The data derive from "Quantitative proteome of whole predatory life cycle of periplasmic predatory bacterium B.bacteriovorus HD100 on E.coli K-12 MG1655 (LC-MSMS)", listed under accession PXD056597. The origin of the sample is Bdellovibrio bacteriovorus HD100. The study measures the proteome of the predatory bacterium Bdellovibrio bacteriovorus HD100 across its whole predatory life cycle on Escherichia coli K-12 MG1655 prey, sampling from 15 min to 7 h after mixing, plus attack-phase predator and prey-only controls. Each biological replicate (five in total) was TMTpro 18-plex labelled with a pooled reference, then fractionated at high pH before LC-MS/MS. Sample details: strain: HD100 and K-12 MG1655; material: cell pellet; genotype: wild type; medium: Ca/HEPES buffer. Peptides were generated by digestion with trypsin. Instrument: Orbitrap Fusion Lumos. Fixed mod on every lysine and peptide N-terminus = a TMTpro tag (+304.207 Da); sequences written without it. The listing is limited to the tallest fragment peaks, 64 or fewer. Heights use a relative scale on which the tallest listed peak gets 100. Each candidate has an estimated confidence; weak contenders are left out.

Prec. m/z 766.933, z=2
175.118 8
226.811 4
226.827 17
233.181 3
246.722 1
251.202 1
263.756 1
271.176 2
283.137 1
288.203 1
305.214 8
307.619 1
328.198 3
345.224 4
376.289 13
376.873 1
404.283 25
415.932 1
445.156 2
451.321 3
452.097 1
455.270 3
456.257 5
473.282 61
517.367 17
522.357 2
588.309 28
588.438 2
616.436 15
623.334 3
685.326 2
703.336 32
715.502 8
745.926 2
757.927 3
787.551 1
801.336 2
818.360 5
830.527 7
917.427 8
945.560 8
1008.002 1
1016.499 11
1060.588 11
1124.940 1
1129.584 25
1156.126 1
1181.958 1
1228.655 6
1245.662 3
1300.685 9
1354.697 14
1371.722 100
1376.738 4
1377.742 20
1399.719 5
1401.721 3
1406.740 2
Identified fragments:
m/z 175.118: y1
m/z 271.176: y2-NH3
m/z 288.203: y2
m/z 305.214: cleaved tag
m/z 328.198: y3-NH3
m/z 345.224: y3
m/z 376.289: a1
m/z 404.283: b1
m/z 445.156: int VDDD
m/z 455.270: y4-H2O
m/z 456.257: y4-NH3
m/z 473.282: y4
m/z 517.367: b2
m/z 588.309: y5
m/z 588.438: a3
m/z 616.436: b3
m/z 685.326: y6-H2O
m/z 703.336: y6
m/z 715.502: b4
m/z 757.927: parent-H2O++
m/z 801.336: y7-NH3
m/z 818.360: y7
m/z 830.527: b5
m/z 917.427: y8
m/z 945.560: b6
m/z 1016.499: y9
m/z 1060.588: b7
m/z 1129.584: y10
m/z 1245.662: b9
Proposed peptides:
1) VLVVDDDQGLR	99%
Modifications: only the fixed ones
Molecular formula: C60[13C]7H114N16[15N]2O22
Monoisotopic mass: 1531.8531 Da
Bonds covered: 10 of 10
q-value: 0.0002
Neutral mass: 1531.851 Da